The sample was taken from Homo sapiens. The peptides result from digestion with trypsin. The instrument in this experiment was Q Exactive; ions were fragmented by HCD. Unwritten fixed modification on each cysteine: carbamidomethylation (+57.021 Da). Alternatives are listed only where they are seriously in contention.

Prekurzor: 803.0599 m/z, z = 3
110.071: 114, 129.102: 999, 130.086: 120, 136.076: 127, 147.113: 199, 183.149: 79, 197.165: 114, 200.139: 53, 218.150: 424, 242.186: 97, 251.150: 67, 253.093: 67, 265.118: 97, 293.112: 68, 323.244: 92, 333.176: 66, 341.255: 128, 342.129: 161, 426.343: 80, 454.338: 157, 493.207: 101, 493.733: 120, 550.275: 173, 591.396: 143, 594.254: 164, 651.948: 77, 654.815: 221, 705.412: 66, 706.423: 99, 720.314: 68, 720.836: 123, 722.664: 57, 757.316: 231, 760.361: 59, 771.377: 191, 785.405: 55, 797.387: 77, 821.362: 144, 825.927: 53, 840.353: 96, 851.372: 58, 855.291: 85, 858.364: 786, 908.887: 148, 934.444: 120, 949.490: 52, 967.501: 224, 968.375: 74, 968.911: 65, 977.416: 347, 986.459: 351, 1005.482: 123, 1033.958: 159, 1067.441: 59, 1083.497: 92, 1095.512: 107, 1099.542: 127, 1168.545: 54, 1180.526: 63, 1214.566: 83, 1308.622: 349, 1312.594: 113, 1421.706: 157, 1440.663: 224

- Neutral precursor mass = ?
  Take the m/z, subtract 1.00728, multiply what remains by 3, and you get 2406.158 Da.

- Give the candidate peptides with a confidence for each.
  KLVIHDCTPEDIKTYTCDAK
ID confidence: 99%
Other possibilities: nothing close

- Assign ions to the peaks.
  immonium H at 110.07, y1-H2O at 129.10, y1-NH3 at 130.09, immonium Y at 136.08, y1 at 147.11, y2-H2O at 200.14, y2 at 218.15, b2 at 242.19, internal-IH at 251.15, internal-HD at 253.09, internal-TY at 265.12, b3-H2O at 323.24, y3 at 333.18, b3 at 341.26, internal-PED at 342.13, a4 at 426.34, b4 at 454.34, y4 at 493.21, y8²⁺ at 493.73, y9²⁺ at 550.28, b5 at 591.40, y5 at 594.25, b11²⁺ at 654.82, b6 at 706.42, y12²⁺ at 720.84, y18³⁺ at 722.66, y6 at 757.32, y19³⁺ at 760.36, parent-NH3³⁺ at 797.39, b14²⁺ at 825.93, y7-H2O at 840.35, y14²⁺ at 851.37, y7 at 858.36, y15²⁺ at 908.89, b8-H2O at 949.49, b8 at 967.50, y16-NH3²⁺ at 968.91, y16²⁺ at 977.42, y8 at 986.46, y17²⁺ at 1033.96, y18²⁺ at 1083.50, b18²⁺ at 1095.51, y9 at 1099.54, y10 at 1214.57, b11 at 1308.62, b12 at 1421.71, y12 at 1440.66